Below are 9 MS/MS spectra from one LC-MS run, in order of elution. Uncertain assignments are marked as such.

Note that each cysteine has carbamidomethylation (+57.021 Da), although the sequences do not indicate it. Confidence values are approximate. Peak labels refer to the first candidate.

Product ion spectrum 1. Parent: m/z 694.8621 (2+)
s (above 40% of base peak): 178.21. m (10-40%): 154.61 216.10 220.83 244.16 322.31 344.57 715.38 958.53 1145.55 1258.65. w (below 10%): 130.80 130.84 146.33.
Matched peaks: {"b(2)": 216.10, "y(2)": 244.16, "internal PFK(gg)LD": 715.38, "y(7)": 958.53, "b(9)": 1145.55}
Likeliest peptide: TNSQPFK(gg)LDPK, 90%

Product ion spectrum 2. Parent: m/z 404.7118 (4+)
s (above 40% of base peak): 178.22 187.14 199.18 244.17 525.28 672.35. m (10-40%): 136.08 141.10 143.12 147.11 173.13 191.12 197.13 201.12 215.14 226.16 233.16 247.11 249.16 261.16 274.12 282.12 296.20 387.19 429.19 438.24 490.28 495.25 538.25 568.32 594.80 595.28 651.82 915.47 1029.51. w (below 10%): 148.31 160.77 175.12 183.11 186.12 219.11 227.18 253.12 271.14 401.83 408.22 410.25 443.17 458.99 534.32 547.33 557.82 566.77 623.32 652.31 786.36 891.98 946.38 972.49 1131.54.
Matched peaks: {"y(1)": 147.11, "a(2)": 173.13, "b(2)-H2O": 183.11, "y(3)++": 191.12, "b(2)": 201.12, "y(2)-H2O": 226.16, "y(2)": 244.17, "internal SGH": 282.12, "b(3)-H2O": 296.20, "internal FSGH": 429.19, "y(4)": 438.24, "y(5)": 525.28, "y(10)++": 651.82, "y(6)": 672.35, "y(8)": 1029.51}
Likeliest peptide: VTILCDK(gg)FSGHPK, 99%

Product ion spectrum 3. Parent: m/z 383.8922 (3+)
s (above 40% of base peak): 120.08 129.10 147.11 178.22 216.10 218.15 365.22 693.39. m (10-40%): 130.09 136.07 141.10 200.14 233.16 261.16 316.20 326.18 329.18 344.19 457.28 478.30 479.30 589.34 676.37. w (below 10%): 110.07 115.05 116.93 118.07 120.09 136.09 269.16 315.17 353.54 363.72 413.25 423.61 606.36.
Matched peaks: {"F immonium": 120.08, "y(1)-H2O": 129.10, "y(1)-NH3": 130.09, "y(1)": 147.11, "y(2)-H2O": 200.14, "internal SQ": 216.10, "y(2)": 218.15, "internal LF-CO": 233.16, "internal LF": 261.16, "a(2)": 316.20, "b(2)-H2O": 326.18, "internal ISQ": 329.18, "b(2)": 344.19, "y(3)": 365.22, "b(3)": 457.28, "y(4)": 478.30, "y(5)-NH3": 589.34, "y(5)": 606.36, "y(6)-NH3": 676.37, "y(6)": 693.39}
Likeliest peptide: K(gg)TISQLFAK, 99%

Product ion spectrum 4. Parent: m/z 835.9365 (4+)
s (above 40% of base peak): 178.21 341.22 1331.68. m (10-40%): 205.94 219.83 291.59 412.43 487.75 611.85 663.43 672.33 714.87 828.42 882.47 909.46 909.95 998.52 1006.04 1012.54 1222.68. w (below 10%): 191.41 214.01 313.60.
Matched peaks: {"y(3)": 341.22, "y(11)++": 611.85, "b(13)++": 714.87, "y(9)": 1012.54, "y(11)": 1222.68, "b(12)": 1331.68}
Likeliest peptide: K(gg)AEGKATSTTELPPEYLTSPLSQQSQLPPK, 40%; or KAEGK(gg)ATSTTELPPEYLTSPLSQQSQLPPK, 20%; or something unlisted, 40%

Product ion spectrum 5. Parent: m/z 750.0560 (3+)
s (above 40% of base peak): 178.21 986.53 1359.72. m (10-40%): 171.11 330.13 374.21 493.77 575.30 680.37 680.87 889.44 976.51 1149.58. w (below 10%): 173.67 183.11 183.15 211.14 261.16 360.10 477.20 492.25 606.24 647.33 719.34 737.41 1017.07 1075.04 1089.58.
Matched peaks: {"b(2)": 171.11, "internal IP-CO": 183.15, "internal IP": 211.14, "y(2)": 261.16, "internal DDV": 330.13, "internal EDD": 360.10, "internal PLY": 374.21, "internal DDVF": 477.20, "y(8)++": 493.77, "y(9)++": 575.30, "y(6)": 647.33, "y(11)++": 680.37, "y(11)++ iso1": 680.87, "b(8)": 889.44, "y(8)": 986.53, "y(9)": 1149.58, "y(11)": 1359.72}
Likeliest peptide: AVEDDVFIPLYPK(gg)SAVENK, 90%

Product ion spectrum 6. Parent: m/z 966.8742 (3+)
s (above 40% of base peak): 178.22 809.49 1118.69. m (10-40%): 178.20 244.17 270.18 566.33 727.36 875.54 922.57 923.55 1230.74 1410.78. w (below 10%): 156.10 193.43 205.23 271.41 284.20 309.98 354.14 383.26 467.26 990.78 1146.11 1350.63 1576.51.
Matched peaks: {"y(2)": 244.17, "b(3)": 270.18, "internal GIL": 284.20, "b(4)": 383.26, "internal PAGLQ": 467.26, "internal PAGLQV": 566.33, "y(8)": 809.49, "y(9)": 922.57, "y(11)": 1118.69}
Likeliest peptide: VGILLDEASGVNK(gg)NQQPVLPAGLQVPK, 90%

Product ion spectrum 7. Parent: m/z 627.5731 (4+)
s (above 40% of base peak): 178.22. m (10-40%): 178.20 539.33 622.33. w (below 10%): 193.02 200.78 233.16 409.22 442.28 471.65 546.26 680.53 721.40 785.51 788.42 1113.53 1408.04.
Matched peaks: {"y(3)": 409.22, "y(5)": 622.33, "y(6)": 721.40, "b(9)": 1113.53}
Likeliest peptide: YDNLHLEDLFIGNK(gg)VNVFSR, 60%; or something unlisted, 40%

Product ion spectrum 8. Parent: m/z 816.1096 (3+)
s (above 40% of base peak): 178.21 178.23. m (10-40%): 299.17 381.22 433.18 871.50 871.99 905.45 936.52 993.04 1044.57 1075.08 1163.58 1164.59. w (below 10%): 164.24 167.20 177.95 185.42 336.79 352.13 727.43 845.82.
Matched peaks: {"b(3)": 299.17, "y(3)": 381.22, "y(14)++": 871.50, "y(16)++": 993.04}
Likeliest peptide: AVQYNEPLK(gg)VFLHLADIYAK, 45%; or AVQYNEPLKVFLHLADIYAK(gg), 15%; or something unlisted, 40%

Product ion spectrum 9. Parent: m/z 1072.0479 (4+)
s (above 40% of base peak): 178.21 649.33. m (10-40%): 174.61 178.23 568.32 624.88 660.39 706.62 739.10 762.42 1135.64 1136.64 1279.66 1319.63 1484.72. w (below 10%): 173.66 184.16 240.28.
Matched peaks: {"y(5)": 649.33, "y(6)": 762.42, "b(10)": 1135.64, "b(10) iso1": 1136.64, "y(10)": 1279.66, "y(20)++": 1319.63}
Likeliest peptide: ILQQIEEPLALASGALPDWCEQLTSK(gg)CPFLIPFETR, 60%; or something unlisted, 40%

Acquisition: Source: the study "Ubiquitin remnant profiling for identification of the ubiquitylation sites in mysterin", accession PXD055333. This sample is of Homo sapiens origin. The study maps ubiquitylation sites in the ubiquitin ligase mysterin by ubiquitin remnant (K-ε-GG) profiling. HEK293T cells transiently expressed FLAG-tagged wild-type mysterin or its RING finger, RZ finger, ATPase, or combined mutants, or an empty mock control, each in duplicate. Sample conditions: strain: HEK293T; material: cells; genotype: mysterin RING finger mutant (H4014N) overexpression; extract: K-ε-GG ubiquitin remnant peptide enrichment. Proteolytic enzyme: trypsin. Acquisition details: instrument Orbitrap Fusion Lumos, fragmentation HCD.